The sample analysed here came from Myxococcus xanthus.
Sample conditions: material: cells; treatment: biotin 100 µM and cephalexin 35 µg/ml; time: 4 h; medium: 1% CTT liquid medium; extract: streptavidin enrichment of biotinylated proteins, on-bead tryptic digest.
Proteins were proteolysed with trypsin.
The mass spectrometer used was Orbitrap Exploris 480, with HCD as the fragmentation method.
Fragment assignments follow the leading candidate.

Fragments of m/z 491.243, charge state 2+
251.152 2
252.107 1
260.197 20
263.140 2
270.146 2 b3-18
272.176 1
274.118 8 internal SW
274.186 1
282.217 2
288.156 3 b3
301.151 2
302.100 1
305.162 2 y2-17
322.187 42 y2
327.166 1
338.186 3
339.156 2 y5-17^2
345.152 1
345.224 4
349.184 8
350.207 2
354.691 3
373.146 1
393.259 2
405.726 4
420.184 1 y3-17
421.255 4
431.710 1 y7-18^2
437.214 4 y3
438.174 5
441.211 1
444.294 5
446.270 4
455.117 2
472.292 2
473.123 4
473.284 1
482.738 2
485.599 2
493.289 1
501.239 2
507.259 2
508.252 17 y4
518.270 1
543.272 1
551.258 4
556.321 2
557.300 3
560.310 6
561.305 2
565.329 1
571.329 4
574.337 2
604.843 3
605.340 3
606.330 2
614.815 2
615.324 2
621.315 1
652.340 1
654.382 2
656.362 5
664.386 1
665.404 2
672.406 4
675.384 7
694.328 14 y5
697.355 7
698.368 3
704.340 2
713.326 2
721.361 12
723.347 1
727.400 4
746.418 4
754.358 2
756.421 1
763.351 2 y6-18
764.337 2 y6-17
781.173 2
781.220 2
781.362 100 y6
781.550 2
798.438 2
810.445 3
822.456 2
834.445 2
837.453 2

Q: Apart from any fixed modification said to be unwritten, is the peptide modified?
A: No.

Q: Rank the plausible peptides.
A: TVSWADFR
Confidence: 99%

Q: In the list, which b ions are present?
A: b3.

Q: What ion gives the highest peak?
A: m/z 781.362 represents y6, namely the last 6 residues (SWADFR), charge 1+.